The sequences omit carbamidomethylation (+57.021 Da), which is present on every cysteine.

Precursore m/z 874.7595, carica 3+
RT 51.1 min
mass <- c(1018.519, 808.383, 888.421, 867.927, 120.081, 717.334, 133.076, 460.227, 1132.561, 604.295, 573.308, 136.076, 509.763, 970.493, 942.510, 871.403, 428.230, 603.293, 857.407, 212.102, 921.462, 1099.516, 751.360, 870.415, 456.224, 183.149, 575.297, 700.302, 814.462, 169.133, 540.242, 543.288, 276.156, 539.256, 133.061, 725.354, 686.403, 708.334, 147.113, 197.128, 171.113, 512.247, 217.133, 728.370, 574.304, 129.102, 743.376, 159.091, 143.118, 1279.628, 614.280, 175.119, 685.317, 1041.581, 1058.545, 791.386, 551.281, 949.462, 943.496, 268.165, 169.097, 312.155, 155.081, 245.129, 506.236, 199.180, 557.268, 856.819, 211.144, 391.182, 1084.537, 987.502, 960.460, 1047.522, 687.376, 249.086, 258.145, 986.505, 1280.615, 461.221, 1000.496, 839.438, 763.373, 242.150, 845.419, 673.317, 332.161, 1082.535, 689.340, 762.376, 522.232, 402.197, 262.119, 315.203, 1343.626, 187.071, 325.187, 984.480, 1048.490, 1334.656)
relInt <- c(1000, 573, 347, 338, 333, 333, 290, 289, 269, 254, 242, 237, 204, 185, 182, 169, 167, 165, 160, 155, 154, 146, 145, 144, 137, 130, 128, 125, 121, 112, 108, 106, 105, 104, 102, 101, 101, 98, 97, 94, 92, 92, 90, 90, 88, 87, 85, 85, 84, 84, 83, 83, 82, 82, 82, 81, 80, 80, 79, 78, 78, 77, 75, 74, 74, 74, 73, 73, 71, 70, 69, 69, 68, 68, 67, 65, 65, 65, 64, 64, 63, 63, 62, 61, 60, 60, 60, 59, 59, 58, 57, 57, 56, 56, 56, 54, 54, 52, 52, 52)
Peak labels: Imm-F = 120.081; y1-H2O = 129.102; Imm-Y = 136.076; a2 = 143.118; y1 = 147.113; internal-PG = 155.081; internal-PA = 169.097; b2 = 171.113; internal-PL-CO = 183.149; internal-PL = 211.144; internal-NP = 212.102; internal-PF-CO = 217.133; b3 = 242.150; internal-PF = 245.129; y2-H2O = 258.145; internal-FN = 262.119; internal-PLG = 268.165; y2 = 276.156; internal-NPL = 325.187; internal-PAY = 332.161; y3 = 391.182; internal-PGGPF = 456.224; internal-PFFN = 506.236; y9^2 = 509.763; b7-H2O = 539.256; b7-NH3 = 540.242; b7 = 557.268; internal-PFFNP = 603.293; y5 = 604.295; b9-NH3 = 708.334; b9 = 725.354; y6 = 751.360; y13^2 = 762.376; y7 = 808.383; y16^2 = 867.927; b10-H2O = 870.415; b10 = 888.421; y8 = 921.462; y17^2 = 949.462; y9 = 1018.519; b13 = 1099.516; y10 = 1132.561; y11 = 1279.628; b15 = 1343.626
Best hit: GLAGSGNPAYPGGPFFNPLGFGK[Formyl]DEK [90%]
Modifications: formylation on K23
Formula: C121H172N30O36
Precursor error: +0.6 ppm
Share of listed intensity explained: 55%
Bond coverage: 16 of 25
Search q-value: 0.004
Protein match: Photosystem I chlorophyll a/b-binding protein 3-1, chloroplastic (LHCA3, Q9SY97)
Taxon: Arabidopsis thaliana
Measured neutral mass: 2621.257 Da

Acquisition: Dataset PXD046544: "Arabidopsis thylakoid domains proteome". Sample species: Arabidopsis thaliana. Experimental condition: strain: Col-0; genotype: wild type; material: thylakoid stroma lamellae fraction. Digest: trypsin. Setup: Q Exactive, HCD.